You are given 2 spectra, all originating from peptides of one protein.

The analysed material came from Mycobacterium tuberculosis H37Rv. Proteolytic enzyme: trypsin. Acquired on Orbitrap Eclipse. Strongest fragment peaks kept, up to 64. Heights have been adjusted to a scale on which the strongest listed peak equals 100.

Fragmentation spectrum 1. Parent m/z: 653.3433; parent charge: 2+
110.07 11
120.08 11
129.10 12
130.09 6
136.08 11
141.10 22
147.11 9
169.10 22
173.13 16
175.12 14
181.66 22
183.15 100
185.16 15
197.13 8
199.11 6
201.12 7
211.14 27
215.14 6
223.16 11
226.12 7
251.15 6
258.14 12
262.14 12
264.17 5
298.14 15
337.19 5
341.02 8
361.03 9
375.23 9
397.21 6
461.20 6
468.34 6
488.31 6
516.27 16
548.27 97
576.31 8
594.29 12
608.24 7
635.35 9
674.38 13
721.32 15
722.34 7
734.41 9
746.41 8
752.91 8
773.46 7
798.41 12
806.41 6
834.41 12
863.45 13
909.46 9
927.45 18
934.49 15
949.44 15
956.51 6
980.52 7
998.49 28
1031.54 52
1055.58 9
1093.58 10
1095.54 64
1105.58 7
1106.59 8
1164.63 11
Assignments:
147.11  y1
262.14  y2
375.23  y3
488.31  y4
635.35  y5
798.41  y6
927.45  y7
998.49  y8
1095.54  y9
548.27  y9(2+)
211.14  b2
129.10  y1-18
130.09  y1-17
734.41  y6-64
863.45  y7-64
934.49  y8-64
1031.54  y9-64
516.27  y9-64(2+)
183.15  a2
141.10  PA-28 internal
169.10  PA internal
298.14  PAE internal
461.20  PAEY internal
608.24  PAEYM[Oxidation] internal
721.32  PAEYM[Oxidation]L internal
136.08  imm Y
Top hit: PLPAEYM[Oxidation]LLDK
Confidence in the match: near certain
Also possible: none

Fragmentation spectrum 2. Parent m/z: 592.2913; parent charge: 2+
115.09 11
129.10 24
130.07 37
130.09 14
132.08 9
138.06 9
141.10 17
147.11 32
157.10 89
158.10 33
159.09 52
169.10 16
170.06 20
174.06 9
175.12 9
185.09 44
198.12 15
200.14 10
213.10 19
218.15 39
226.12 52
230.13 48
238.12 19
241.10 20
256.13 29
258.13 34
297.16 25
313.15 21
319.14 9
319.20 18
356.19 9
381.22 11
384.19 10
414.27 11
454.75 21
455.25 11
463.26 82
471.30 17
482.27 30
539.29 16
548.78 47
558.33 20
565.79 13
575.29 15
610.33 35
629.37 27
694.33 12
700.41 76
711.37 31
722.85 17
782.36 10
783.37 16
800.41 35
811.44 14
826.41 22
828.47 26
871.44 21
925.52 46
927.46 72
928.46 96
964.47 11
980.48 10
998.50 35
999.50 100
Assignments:
147.11  y1
218.15  y2
319.20  y3
482.27  y4
610.33  y5
800.41  y6
871.44  y7
928.46  y8
999.50  y9
548.78  y10(2+)
185.09  b2
256.13  b3
313.15  b4
384.19  b5
129.10  y1-18
130.09  y1-17
200.14  y2-18
297.16  y5-17(2+)
783.37  y6-17
238.12  b3-18
157.10  a2
356.19  a5
141.10  PA-28 internal
169.10  PA internal
226.12  PAG internal
319.14  W[Trp->Kynurenin]Q internal
159.09  imm W
Top hit: SPAGAW[Trp->Kynurenin]QYTAK
Confidence in the match: very likely
Also possible: none

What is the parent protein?
Catalase-peroxidase (katG, P9WIE5).

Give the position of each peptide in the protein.
SPAGAWQYTAK (346-356), PLPAEYMLLDK (603-613).

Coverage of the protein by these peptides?
Covered: 22 of 740 residues = 3%.